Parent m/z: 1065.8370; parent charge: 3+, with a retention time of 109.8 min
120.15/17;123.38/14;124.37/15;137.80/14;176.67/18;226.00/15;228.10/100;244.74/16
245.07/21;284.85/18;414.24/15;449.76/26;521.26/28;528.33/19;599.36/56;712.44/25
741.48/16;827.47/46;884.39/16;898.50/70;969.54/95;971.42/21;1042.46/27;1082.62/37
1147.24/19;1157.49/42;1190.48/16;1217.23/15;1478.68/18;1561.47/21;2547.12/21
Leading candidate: [+229.1629]-VQAALDAALQDEDEIQVDASSFESTASR - 90%
Modifications: a TMT 6/10/11-plex tag on the N-terminus
Elemental formula: C131[13C]4H216N35[15N]O53
Monoisotopic mass: 3194.5418 Da
Matched intensity: 56%
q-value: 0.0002
Source protein: Kinesin-like protein KIF3B (Kif3b, Q61771)
Protein positions: 684-711
Protein's organism: Mus musculus
Stretches of unproven order: V1-A3, Q10-V17, S21-E23, S24-R28
Fragment ions: 245.07 [internal DE]; 521.26 [y5]; 528.33 [b3]; 599.36 [b4]; 712.44 [b5]; 827.47 [b6]; 884.39 [y8]; 898.50 [b7]; 969.54 [b8]; 971.42 [y9]; 1042.46 [y10]; 1082.62 [b9]; 1157.49 [y11]

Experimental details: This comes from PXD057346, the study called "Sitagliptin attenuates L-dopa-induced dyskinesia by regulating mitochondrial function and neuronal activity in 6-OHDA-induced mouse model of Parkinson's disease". The sample was taken from Mus musculus. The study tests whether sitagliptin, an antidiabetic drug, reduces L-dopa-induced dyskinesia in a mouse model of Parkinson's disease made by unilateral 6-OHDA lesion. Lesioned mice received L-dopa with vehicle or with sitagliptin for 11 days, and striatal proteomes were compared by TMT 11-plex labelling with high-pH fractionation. The sample: run type: fraction series; material: striatum; mixed conditions: vehicle + L-dopa and sitagliptin + L-dopa; fraction: fraction 05. Digestion protease: trypsin. Instrument: Orbitrap Exploris 240; fragmentation: HCD.